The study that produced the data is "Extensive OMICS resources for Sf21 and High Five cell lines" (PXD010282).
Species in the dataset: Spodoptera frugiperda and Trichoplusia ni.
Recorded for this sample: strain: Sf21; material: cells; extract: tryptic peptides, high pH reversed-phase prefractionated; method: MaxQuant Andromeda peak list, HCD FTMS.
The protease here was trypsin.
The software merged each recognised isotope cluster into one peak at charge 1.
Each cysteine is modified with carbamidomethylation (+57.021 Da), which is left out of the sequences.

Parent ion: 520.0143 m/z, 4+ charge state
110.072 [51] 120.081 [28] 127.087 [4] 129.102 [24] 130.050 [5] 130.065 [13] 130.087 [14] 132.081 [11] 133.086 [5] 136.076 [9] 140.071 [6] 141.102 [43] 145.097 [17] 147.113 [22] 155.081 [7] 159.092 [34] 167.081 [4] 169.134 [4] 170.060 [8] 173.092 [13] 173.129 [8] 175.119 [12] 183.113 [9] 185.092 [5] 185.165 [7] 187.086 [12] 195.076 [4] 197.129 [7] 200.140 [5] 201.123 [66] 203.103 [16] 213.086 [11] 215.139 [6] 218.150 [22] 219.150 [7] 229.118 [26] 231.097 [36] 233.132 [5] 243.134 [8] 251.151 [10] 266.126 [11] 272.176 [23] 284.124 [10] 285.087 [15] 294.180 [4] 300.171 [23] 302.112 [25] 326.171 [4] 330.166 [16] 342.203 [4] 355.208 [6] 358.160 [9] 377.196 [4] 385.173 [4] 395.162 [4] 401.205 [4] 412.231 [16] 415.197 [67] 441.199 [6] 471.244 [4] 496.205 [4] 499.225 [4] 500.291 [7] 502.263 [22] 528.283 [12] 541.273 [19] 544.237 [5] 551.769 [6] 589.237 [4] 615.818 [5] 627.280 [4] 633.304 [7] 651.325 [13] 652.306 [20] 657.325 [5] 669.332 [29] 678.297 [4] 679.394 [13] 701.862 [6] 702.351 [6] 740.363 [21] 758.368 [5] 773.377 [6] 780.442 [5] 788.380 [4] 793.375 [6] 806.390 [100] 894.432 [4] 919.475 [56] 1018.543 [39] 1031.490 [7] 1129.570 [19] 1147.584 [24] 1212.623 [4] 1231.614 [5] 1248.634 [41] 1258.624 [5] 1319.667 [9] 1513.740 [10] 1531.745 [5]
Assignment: LWDLETATEVLHQEGHAK
Chance of being right: 99%
Bond coverage: 16 of 17
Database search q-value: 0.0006
Measured neutral mass: 2076.028 Da
Peaks accounted for:
y1 147.11
y2 218.15
y3 355.21
y4 412.23
y5 541.27
y6 669.33
y7 806.39
y8 919.48
y9 1018.54
y10 1147.58
y11 1248.63
y12 1319.67
b2 300.17
b3 415.20
b4 528.28
b5 657.33
b6 758.37
y1-18 129.10
y1-17 130.09
y2-18 200.14
y2-17 201.12
y6-18 651.33
y6-17 652.31
y7-18 788.38
y10-18 1129.57
y11-17 1231.61
y11-18^2 615.82
y13-18^2 701.86
y13-17^2 702.35
y14-18 1531.75
b6-18 740.36
a2 272.18
internal TA-28 145.10
internal TA-18 155.08
internal TA 173.09
internal ET-28 203.10
internal ET-18 213.09
internal LE-28 215.14
internal DL 229.12
internal ET 231.10
internal LE 243.13
internal LH 251.15
internal HQ 266.13
internal WD 302.11
internal TEV 330.17
internal EVL 342.20
internal DLE 358.16
internal ATEV 401.21
internal WDLE 544.24
imm H 110.07
imm W 159.09